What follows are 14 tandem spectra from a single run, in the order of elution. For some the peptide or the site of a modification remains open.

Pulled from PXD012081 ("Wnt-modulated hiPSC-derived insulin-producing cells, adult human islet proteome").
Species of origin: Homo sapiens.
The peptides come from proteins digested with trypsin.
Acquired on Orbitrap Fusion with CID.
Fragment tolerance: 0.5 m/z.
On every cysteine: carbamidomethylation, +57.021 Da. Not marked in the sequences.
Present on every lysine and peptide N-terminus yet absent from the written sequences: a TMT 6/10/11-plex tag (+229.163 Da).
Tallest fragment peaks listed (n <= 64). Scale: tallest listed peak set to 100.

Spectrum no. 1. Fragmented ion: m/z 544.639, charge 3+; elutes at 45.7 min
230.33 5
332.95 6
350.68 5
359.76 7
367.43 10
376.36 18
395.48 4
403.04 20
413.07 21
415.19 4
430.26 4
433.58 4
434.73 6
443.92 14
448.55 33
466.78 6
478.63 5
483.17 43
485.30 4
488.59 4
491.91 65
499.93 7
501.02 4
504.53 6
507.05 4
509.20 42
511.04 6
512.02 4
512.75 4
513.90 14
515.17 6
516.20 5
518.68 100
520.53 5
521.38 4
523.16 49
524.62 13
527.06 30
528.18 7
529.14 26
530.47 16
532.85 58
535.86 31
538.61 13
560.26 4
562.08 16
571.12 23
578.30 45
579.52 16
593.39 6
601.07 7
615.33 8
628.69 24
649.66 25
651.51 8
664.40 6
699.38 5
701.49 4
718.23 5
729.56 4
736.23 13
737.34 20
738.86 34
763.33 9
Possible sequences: {"HILACASASDK at M+1": 0.99}
Monoisotopic mass: 1629.8914 Da; Bonds covered: 9 of 10; From protein: PR domain zinc finger protein 2 (PRDM2, Q13029)
Ions assigned:
y1+	376.36
y3+	578.30
y5+	736.23
b1+	367.43
b3+	593.39
b4+	664.40
b5++	413.07
b6++	448.55
b7++	491.91
b9++	571.12
b10++	628.69
b9-H2O++	562.08
precursor-H2O+++	538.61

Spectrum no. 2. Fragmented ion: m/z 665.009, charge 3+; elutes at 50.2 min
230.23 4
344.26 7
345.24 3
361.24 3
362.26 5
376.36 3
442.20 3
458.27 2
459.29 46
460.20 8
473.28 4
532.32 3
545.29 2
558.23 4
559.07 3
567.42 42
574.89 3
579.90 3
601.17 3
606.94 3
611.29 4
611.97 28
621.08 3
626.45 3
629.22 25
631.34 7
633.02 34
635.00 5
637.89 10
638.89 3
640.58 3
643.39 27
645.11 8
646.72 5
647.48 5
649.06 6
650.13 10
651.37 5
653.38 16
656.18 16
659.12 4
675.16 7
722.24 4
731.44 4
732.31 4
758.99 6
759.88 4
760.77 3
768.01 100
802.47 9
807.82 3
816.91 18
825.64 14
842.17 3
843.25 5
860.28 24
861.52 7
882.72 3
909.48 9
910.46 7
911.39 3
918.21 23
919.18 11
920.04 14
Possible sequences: {"NN[Deamidated]SDKDQSLGNWR": 0.90, "N[Deamidated]NSDKDQSLGNWR": 0.10}
Monoisotopic mass: 1992.0067 Da; Bonds covered: 7 of 12; From protein: Lamin-B2 (LMNB2, Q03252)
Ions assigned (top candidate):
y5+	645.11
y6+	732.31
y7+	860.28
y11++	768.01
y12++	825.64
b2+	459.29
b6++	567.42
b7++	631.34
b9++	731.44
b11++	816.91
b2+ isotope	460.20

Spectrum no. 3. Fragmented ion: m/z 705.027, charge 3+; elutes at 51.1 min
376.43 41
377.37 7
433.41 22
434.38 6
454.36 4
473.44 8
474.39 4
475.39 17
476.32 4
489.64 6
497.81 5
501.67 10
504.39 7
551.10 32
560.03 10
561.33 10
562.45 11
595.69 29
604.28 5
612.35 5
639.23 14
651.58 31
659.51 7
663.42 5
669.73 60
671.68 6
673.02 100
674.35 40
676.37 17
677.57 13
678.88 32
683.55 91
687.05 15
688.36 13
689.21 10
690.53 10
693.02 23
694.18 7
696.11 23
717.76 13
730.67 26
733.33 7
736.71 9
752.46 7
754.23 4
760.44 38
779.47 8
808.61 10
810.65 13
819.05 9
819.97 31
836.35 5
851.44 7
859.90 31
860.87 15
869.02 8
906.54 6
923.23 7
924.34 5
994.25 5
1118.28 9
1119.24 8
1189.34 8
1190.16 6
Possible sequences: {"GISSDNESVASCNSVK at M+1": 0.85}
Monoisotopic mass: 2111.0570 Da; Bonds covered: 7 of 15; From protein: Neuron navigator 2 (NAV2, Q8IVL1)
Ions assigned:
y1+	376.43
y2+	475.39
y3+	562.45
y4+	676.37
y5+	836.35
y7++	497.81
b9++	560.03
b10++	595.69
b11++	639.23
b15++	869.02
y4-NH3+	659.51
y6-NH3+	906.54
b9-H2O++	551.10
b14-H2O++	810.65
b15-H2O++	859.90
y1+ isotope	377.37
y2+ isotope	476.32

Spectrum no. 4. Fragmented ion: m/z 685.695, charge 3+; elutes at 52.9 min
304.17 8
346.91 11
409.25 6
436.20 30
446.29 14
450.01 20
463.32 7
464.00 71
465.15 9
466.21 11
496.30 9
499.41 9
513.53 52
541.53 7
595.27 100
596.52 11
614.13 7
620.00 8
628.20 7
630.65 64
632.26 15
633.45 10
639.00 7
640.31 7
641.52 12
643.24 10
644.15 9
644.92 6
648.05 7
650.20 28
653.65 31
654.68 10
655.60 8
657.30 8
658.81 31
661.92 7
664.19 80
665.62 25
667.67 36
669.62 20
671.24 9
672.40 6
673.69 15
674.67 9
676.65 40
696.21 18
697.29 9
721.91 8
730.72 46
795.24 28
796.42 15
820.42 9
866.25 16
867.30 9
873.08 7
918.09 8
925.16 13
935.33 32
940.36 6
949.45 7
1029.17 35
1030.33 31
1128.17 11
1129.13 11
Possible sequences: {"HEVPPHVYAVTEGAYR at M+1": 0.99}
Monoisotopic mass: 2053.0584 Da; Bonds covered: 10 of 15; From protein: Myosin-14 (MYH14, Q7Z406)
Ions assigned:
y3+	409.25
y4+	466.21
y6+	696.21
y7+	795.24
y8+	866.25
y9+	1029.17
b2+	496.30
b4++	346.91
b6++	464.00
b7++	513.53
b9++	630.65
b15++	940.36
y5+ or b3+	595.27
y13++ or b11++	730.72
y6+ isotope	697.29
y7+ isotope	796.42
y8+ isotope	867.30

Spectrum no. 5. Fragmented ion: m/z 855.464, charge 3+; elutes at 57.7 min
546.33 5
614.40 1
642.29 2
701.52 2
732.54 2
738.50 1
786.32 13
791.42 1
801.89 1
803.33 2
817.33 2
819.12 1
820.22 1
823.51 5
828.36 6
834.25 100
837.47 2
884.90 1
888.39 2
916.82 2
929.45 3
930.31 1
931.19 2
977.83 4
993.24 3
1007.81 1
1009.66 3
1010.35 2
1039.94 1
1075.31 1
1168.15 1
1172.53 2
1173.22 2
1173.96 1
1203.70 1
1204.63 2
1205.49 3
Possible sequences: {"GQAGVM[Oxidation]GFP[Oxidation]GP[Oxidation]KGAAGEP[Oxidation]GK": 0.75}
Ions assigned:
y3+	546.33
y6+	803.33
y14++	888.39
b8+	993.24
b12++	817.33
b7-H2O+	828.36
y12++ or y6-NH3+	786.32

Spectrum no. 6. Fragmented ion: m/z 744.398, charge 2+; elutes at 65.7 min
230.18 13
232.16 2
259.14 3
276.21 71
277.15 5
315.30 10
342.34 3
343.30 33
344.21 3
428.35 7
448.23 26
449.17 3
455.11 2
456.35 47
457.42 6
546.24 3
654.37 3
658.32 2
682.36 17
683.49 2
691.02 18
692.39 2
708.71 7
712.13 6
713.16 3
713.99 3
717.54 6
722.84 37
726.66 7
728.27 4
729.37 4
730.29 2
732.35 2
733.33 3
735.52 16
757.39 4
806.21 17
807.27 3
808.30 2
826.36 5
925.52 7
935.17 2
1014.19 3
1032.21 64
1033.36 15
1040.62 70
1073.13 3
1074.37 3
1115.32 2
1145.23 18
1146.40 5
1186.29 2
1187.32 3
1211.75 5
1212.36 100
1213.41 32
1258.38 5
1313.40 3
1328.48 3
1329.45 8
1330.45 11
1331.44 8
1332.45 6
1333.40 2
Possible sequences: {"LLPEGSVDGDTR": 0.99}
Monoisotopic mass: 1486.7830 Da; Bonds covered: 7 of 11; From protein: Plasminogen activator inhibitor 2 (SERPINB2, P05120); Peptide ends: one end was not made by the enzyme
Ions assigned:
y2+	276.21
y4+	448.23
y8+	806.21
y10+	1032.21
y11+	1145.23
b1+	343.30
b2+	456.35
b4+	682.36
b6+	826.36
b7+	925.52
b8+	1040.62
b10+	1212.36
y2-NH3+	259.14
y5-NH3+	546.24
y7-NH3+	732.35
a1+	315.30
a2+	428.35
a4+	654.37
precursor-H2O++	735.52
y4+ isotope	449.17
b2+ isotope	457.42
b4+ isotope	683.49
y8+ isotope	807.27
y10+ isotope	1033.36
y11+ isotope	1146.40
b10+ isotope	1213.41

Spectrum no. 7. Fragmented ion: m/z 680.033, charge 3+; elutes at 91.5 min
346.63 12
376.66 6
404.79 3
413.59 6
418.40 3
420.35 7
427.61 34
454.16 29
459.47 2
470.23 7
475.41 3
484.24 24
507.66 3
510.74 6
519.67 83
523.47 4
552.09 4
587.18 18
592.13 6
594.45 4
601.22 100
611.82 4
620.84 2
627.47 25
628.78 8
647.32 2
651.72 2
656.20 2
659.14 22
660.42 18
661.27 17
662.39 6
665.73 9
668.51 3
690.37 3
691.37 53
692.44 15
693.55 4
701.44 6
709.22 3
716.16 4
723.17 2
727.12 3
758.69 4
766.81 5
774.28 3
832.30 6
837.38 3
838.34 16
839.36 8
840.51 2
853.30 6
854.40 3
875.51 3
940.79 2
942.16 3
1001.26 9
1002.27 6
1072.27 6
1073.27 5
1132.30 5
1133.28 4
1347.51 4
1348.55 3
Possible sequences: {"QVSN[Deamidated]GHIAYFPAM[Oxidation]K": 0.90, "Q[Deamidated]VSNGHIAYFPAM[Oxidation]K": 0.05}
Monoisotopic mass: 2037.0759 Da; Bonds covered: 7 of 13; From protein: Nck-associated protein 1 (NCKAP1, Q9Y2A7)
Ions assigned (top candidate):
y4+	691.37
y5+	838.34
y6+	1001.26
y10++	690.37
b4+	659.14
b5+	716.16
b6+	853.30
b6++	427.61
b7++	484.24
b8++	519.67
b9++	601.22
b10+	1347.51
b10-NH3++ or b10-H2O++	665.73
y4+ isotope	692.44
y5+ isotope	839.36
b6+ isotope	854.40
y6+ isotope	1002.27
b10+ isotope	1348.55

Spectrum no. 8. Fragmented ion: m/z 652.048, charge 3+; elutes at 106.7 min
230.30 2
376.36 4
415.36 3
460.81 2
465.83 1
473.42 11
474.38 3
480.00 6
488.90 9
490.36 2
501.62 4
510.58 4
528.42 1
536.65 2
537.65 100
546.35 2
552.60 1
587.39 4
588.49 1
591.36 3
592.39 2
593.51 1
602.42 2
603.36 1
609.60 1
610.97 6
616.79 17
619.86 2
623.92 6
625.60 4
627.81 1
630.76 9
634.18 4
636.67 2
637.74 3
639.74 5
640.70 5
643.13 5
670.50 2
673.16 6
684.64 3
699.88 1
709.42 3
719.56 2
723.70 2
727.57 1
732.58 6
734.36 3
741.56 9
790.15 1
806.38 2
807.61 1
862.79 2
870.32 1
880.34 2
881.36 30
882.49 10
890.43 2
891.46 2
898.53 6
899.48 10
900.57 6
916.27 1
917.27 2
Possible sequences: {"LKEEN[Deamidated]FFNPK": 0.95}
Monoisotopic mass: 1953.1180 Da; Bonds covered: 7 of 9; From protein: Insulin-like growth factor 2 mRNA-binding protein 2 (IGF2BP2, Q9Y6M1)
Ions assigned:
y1+	376.36
y2+	473.42
y3+	587.39
y4+	734.36
y5+	881.36
b3++	415.36
b4++	480.00
b5++	537.65
b6++	610.97
b7++	684.64
b8++	741.56
y2+ isotope	474.38
y3+ isotope	588.49
y5+ isotope	882.49

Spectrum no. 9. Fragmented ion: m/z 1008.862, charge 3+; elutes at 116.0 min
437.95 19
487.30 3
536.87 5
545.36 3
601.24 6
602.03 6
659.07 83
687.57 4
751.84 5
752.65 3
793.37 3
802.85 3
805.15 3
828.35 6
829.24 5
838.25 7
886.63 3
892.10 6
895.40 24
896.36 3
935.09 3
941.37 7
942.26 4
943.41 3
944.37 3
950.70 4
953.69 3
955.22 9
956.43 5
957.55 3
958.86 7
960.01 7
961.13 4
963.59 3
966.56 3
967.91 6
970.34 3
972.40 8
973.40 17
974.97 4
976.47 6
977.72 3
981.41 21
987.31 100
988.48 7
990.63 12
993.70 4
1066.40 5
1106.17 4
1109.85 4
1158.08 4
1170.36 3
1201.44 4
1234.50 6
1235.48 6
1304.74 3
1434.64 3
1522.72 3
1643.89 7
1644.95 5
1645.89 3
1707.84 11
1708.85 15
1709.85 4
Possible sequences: {"TAKDVVEN[Deamidated]GETADQTLSLM[Oxidation]EQLR at M+1": 0.90}
Monoisotopic mass: 3022.5534 Da; Bonds covered: 8 of 22; From protein: Glutamine--tRNA ligase (QARS1, P47897)
Ions assigned:
y6+	805.15
y10+	1234.50
y15+	1707.84
y17++	976.47
b4++	437.95
b5+	973.40
b5++	487.30
b6++	536.87
b7+	1201.44
b7++	601.24
b8++	659.07
b13++	895.40
b17++	1109.85
b20++	1304.74
y8-H2O+	987.31
b5-H2O+	955.22
y8-H2O+ isotope	988.48
y10+ isotope	1235.48

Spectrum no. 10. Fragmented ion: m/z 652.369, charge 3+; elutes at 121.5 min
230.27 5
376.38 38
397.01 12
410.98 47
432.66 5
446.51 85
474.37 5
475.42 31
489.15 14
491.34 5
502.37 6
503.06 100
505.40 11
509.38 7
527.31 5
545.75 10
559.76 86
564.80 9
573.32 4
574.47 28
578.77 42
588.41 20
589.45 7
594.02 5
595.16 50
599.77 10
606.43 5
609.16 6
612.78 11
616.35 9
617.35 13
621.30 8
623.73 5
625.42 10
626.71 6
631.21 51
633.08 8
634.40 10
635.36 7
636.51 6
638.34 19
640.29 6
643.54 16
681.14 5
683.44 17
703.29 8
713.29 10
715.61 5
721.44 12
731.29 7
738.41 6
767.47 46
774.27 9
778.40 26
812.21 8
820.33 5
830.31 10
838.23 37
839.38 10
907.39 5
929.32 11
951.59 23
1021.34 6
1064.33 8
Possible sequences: {"VLLGAHALLAN[Deamidated]GSVM[Oxidation]SR": 0.90}
Monoisotopic mass: 1954.0873 Da; Bonds covered: 9 of 16; From protein: Translation initiation factor eIF2B subunit delta (EIF2B4, Q9UI10)
Ions assigned:
y7+	767.47
y8+	838.23
y9+	951.59
y15+++	505.40
b5+	683.44
b6++	410.98
b7++	446.51
b8++	503.06
b9++	559.76
b12++	681.14
b14++	774.27
y4-NH3+	491.34
y6-H2O+	634.40
b11-H2O++	643.54
b13-H2O++	715.61
a3+	527.31
b10++ or y5+	595.16
y8+ isotope	839.38

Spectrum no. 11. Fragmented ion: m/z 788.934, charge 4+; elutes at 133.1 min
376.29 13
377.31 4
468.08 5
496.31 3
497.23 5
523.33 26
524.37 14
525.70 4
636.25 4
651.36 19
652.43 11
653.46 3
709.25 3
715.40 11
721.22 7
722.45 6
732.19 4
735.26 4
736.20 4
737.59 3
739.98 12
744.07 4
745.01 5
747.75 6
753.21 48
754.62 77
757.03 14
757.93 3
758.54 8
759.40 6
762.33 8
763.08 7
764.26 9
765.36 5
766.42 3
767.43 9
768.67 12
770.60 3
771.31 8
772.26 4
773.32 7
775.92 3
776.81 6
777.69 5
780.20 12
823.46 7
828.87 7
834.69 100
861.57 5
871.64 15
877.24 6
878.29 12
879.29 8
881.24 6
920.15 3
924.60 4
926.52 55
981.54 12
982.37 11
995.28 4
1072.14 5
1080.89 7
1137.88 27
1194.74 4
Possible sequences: {"GTM[Oxidation]SLQAGASKPDENPTINLQFK at M+2": 0.90}
Monoisotopic mass: 3149.6999 Da; Bonds covered: 9 of 22; From protein: AP-3 complex subunit mu-2 (AP3M2, P53677)
Ions assigned:
y1+	376.29
y2+	523.33
y3+	651.36
y4+	764.26
y5+	878.29
y16+++	739.98
b5+	735.26
b14++	924.60
b15++	981.54
y1+ isotope	377.31
y4+ isotope	765.36
y5+ isotope	879.29

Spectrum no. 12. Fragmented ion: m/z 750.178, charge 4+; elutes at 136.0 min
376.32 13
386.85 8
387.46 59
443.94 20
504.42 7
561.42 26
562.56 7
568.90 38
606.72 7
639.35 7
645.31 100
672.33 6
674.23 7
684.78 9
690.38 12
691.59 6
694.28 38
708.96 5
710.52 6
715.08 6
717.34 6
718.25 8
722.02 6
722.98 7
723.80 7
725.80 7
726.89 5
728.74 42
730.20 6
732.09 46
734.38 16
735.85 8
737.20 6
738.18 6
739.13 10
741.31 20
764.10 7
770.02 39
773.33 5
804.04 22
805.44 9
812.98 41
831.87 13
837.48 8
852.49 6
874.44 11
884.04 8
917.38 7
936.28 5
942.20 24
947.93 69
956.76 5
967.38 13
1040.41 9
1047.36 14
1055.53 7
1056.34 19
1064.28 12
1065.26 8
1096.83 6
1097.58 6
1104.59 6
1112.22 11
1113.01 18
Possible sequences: {"AKDLPTFKDNDFLNEGQK at M+1": 0.95}
Monoisotopic mass: 2995.6790 Da; Bonds covered: 10 of 17; From protein: Phosphatidylinositol 5-phosphate 4-kinase type-2 beta (PIP4K2B, P78356)
Ions assigned:
y1+	376.32
y2+	504.42
y3+	561.42
y4+	690.38
y6+	917.38
y14++	1056.34
y15++	1113.01
b3+	773.33
b3++	387.46
b4++	443.94
b9++	852.49
b9+++	568.90
b11++	967.38
b11+++	645.31
b12++	1040.41
b12+++	694.28
b13+++	732.09
b14+++	770.02
b15+++	812.98
b16+++	831.87
y11-H2O++ or b17+++	874.44
y3+ isotope	562.56

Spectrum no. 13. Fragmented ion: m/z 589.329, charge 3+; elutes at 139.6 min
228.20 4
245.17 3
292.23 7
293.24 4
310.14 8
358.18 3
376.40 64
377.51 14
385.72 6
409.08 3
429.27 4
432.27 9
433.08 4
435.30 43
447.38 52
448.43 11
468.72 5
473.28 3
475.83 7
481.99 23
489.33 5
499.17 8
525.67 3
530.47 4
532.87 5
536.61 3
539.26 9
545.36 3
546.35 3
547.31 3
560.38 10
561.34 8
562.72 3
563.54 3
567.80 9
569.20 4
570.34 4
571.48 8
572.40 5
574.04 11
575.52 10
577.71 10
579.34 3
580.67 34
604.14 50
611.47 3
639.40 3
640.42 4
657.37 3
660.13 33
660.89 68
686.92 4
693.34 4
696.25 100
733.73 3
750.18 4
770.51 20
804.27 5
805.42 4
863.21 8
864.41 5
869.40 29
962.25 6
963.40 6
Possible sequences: {"N[Deamidated]GYQGLVDELAK": 0.85}
Monoisotopic mass: 1764.9664 Da; Bonds covered: 7 of 11; From protein: Ras GTPase-activating-like protein IQGAP3 (IQGAP3, Q86VI3)
Ions assigned:
y1+	376.40
y2+	447.38
y3+	560.38
b4+	693.34
b6++	432.27
b7++	481.99
b8++	539.26
b9++	604.14
b10++	660.13
b11++	696.25
b3-H2O+	547.31
y1+ isotope	377.51
y2+ isotope	448.43

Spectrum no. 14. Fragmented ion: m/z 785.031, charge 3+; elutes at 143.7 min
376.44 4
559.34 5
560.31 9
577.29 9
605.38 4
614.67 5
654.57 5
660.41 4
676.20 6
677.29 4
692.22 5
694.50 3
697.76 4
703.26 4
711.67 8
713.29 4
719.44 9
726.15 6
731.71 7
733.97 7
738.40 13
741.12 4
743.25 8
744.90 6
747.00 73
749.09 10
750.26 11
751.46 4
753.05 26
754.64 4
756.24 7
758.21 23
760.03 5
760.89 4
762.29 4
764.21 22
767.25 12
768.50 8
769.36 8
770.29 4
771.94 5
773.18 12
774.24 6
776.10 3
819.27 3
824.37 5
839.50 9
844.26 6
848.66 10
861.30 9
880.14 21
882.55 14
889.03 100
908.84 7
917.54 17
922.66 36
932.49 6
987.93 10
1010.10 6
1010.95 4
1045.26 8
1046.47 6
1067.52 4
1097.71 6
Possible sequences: {"VYINYYDM[Oxidation]NAANVGWNNS": 0.90}
Monoisotopic mass: 2352.0684 Da; Bonds covered: 8 of 17; From protein: Macrophage migration inhibitory factor (MIF, P14174); Peptide ends: one end was not made by the enzyme
Ions assigned:
y5+	577.29
y6+	676.20
y8+	861.30
y9+	932.49
b3+	605.38
b4+	719.44
b5+	882.55
b10++	747.00
b12++	839.50
b13++	889.03
b14++	917.54
y5-NH3+	560.31
b13-H2O++	880.14
y7-NH3+ or b11-H2O++	773.18